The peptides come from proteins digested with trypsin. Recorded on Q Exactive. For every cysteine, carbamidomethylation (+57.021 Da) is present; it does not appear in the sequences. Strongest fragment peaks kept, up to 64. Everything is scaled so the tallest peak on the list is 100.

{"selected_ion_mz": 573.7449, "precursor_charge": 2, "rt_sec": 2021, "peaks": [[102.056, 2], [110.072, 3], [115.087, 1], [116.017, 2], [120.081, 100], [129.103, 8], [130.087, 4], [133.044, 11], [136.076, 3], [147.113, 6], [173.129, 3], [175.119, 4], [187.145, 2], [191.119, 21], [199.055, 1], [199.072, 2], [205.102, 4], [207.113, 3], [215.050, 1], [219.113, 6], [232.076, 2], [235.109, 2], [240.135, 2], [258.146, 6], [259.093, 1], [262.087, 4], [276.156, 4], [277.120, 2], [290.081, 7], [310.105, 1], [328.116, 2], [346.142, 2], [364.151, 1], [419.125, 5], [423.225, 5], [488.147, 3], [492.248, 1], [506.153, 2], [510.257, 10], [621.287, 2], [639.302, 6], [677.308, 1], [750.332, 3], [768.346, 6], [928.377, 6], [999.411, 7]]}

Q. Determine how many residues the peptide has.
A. 9 amino acid residues.

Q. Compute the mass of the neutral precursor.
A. A neutral mass of 1145.475 Da follows from (m/z − 1.00728) × 2.

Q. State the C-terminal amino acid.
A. It is lysine (K).

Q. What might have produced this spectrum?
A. FACEESFEK, probability 99%

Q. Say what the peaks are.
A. 147.113 y1+, 276.156 y2+, 423.225 y3+, 510.257 y4+, 639.302 y5+, 768.346 y6+, 928.377 y7+, 999.411 y8+, 219.113 b2+, 129.103 y1-H2O+, 130.087 y1-NH3+, 258.146 y2-H2O+, 492.248 y4-H2O+, 621.287 y5-H2O+, 750.332 y6-H2O+, 191.119 a2+, 207.113 int. SF-CO, 232.076 int. AC, 235.109 int. SF, 259.093 int. EE, 262.087 int. CE-CO, 277.120 int. FE, 290.081 int. CE, 346.142 int. ESF-H2O, 364.151 int. ESF, 419.125 int. CEE, 506.153 int. CEES, 102.056 imm E, 120.081 imm F, 133.044 imm C(cam)